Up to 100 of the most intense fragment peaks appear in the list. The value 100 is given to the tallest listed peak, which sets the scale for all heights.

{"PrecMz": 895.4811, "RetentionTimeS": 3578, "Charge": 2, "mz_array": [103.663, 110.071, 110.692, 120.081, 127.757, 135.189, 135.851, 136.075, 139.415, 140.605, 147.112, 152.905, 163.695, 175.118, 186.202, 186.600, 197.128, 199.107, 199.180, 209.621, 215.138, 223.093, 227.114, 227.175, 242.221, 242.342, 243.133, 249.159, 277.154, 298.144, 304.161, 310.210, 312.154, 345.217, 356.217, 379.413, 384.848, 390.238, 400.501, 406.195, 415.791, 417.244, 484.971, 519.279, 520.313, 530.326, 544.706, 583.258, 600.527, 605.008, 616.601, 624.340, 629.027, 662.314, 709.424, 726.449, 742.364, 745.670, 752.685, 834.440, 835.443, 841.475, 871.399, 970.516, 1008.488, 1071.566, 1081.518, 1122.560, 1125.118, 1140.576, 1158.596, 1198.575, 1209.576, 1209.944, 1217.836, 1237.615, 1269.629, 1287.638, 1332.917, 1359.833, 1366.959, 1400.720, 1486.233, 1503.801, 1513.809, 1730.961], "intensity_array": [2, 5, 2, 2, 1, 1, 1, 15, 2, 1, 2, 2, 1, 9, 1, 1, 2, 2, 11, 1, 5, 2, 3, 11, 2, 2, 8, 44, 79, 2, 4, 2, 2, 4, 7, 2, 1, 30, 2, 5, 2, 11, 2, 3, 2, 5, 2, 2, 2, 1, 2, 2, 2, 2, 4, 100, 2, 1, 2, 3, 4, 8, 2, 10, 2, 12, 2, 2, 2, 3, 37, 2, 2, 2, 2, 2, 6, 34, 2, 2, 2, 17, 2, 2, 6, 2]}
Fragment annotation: 175.12 [y1+ +R]; 304.16 [y2+ +E]; 417.24 [y3+ +I]; 530.33 [y4+ +I]; 726.45 [y6+ +PV]; 841.48 [y7+ +D]; 970.52 [y8+ +E]; 1071.57 [y9+ +T]; 1158.60 [y10+ +S]; 1287.64 [y11+ +E]; 1400.72 [y12+ +L]; 1513.81 [y13+ +L]; 277.15 [b2+ +LY]; 390.24 [b3+ +L]; 709.42 [y6-NH3+]; 1140.58 [y10-H2O+]; 1269.63 [y11-H2O+]; 249.16 [a2+]; 197.13 [int(PV)]; 199.18 [int(LL-CO)]; 215.14 [int(LE-CO)]; 227.18 [int(LL)]; 243.13 [int(LE)]; 310.21 [int(PVI)]; 312.15 [int(DPV)]; 356.22 [int(LLE)]; 519.28 [int(YLLE)]; 136.08 [Imm-Y]
Interpretation: LYLLESTEDPVIIER
P(correct): 0.99
Theoretical neutral mass: 1788.9509 Da | Mass error: -1.8 ppm | Cleavages seen: 12 of 14 | Source protein: Armadillo repeat-containing protein 10 (ARMC10, Q8N2F6) | Protein positions: 102-116 | Observed mass: 1788.948 Da | Order not fixed by the main ion series: L1-Y2, P10-V11

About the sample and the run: Organism: Homo sapiens. Sample conditions: clinical group: histologically normal; time: adult; material: liver; extract: basic reversed-phase peptide fractionation; method: basic reversed-phase fractionation, LTQ Orbitrap Velos; fraction: 12. Peptides were fragmented with HCD.